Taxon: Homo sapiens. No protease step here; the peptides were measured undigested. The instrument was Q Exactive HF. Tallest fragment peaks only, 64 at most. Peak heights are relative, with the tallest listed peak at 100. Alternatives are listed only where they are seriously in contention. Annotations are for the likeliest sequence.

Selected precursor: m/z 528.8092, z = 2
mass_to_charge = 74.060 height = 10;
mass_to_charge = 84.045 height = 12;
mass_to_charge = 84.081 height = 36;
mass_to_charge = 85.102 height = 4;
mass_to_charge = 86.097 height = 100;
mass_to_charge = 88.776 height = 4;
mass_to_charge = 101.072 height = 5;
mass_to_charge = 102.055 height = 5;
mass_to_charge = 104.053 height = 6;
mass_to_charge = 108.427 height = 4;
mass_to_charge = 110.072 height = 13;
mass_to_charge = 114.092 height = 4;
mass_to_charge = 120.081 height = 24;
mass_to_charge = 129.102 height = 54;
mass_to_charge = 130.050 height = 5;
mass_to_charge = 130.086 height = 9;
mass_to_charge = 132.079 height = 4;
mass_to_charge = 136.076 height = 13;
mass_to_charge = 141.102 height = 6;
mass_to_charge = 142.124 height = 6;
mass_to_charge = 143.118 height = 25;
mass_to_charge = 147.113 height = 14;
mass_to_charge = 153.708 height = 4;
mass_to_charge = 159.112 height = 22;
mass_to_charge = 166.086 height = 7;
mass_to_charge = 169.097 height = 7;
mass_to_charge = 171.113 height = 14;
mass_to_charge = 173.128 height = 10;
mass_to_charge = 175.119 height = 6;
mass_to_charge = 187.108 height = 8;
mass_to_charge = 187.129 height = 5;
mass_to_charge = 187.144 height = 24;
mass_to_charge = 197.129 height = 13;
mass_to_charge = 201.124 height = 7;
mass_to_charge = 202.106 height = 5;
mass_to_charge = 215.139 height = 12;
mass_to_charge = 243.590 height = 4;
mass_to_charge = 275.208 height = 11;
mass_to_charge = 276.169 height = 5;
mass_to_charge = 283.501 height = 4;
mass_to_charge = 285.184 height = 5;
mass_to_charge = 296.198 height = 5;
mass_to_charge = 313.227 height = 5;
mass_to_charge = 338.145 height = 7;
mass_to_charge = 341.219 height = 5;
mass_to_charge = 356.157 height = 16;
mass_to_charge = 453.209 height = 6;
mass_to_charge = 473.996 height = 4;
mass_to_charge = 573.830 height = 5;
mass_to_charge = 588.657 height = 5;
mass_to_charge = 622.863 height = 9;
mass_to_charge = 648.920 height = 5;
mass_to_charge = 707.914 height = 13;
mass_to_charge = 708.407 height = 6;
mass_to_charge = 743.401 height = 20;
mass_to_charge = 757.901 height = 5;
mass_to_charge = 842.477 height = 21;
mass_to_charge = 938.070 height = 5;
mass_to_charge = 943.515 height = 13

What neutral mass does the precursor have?
1055.604 Da, calculated as (m/z − 1.00728) × 2.

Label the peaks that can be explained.
- 147.11: y1 +K
- 275.21: y2 +K
- 743.40: y6
- 842.48: y7 +V
- 943.52: y8 +T
- 215.14: b2 +IT
- 129.10: y1-H2O
- 130.09: y1-NH3
- 197.13: b2-H2O
- 296.20: b3-H2O
- 187.14: a2
- 159.11: internal VS-CO
- 169.10: internal VS-H2O
- 173.13: internal TV-CO
- 187.11: internal VS
- 201.12: internal TV
- 276.17: internal FK
- 74.06: immonium T
- 84.08: immonium K-NH3
- 86.10: immonium L/I
- 120.08: immonium F
- 136.08: immonium Y

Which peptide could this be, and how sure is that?
ITVSYAFKK [98%]